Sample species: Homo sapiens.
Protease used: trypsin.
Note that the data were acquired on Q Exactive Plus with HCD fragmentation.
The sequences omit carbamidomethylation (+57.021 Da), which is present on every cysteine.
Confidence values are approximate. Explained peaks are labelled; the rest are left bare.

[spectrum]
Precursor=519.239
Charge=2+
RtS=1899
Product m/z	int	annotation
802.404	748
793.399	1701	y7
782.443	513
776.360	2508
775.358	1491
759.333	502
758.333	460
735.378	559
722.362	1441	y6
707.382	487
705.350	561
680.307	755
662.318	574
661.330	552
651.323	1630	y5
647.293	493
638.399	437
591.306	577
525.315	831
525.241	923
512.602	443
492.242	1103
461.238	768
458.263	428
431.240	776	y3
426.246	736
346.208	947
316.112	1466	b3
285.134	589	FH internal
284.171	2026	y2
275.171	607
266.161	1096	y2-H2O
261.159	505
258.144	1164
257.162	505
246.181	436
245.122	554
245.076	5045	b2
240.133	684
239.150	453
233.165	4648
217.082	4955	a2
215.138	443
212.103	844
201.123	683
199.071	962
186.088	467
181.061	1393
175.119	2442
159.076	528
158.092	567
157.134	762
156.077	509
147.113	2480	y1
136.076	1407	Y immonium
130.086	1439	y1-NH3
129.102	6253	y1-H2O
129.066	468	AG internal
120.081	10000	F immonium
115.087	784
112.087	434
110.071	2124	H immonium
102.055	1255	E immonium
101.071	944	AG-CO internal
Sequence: DEAAGYFHK
ID confidence: 0.99
Next best: -
Modifications: none
Calculated monoisotopic mass: 1036.4614 Da
Explained intensity: 55%
Taxon: Homo sapiens
Order not fixed by the main ion series: D1-E2, G5-Y6